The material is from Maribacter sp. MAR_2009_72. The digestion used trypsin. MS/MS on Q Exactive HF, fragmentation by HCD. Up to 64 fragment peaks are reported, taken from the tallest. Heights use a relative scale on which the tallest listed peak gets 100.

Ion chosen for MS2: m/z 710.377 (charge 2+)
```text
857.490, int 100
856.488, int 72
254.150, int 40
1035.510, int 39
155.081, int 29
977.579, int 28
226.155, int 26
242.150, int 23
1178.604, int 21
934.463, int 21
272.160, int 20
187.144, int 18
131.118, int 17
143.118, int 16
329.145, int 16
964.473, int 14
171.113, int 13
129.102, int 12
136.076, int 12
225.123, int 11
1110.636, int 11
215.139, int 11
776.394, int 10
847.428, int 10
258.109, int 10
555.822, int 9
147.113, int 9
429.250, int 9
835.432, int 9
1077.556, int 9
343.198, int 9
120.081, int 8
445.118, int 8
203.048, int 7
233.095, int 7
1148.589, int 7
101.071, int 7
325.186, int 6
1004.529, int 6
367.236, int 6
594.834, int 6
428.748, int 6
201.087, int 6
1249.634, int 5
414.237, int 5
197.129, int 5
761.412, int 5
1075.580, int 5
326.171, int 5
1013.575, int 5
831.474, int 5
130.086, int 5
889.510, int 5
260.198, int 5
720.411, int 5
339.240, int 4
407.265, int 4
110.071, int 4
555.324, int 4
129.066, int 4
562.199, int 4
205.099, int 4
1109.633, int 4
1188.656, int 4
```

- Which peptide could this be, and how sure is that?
  LQTLEDQNAFLK
Reliability: confident

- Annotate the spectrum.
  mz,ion
101.071,immonium Q
120.081,immonium F
129.102,y1-18
130.086,y1-17
147.113,y1
225.123,b2-17
242.150,b2
260.198,y2
325.186,b3-18
326.171,b3-17
343.198,b3
407.265,y3
835.432,y7
964.473,y8
1077.556,y9
1178.604,y10

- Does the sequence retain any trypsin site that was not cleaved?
  None present.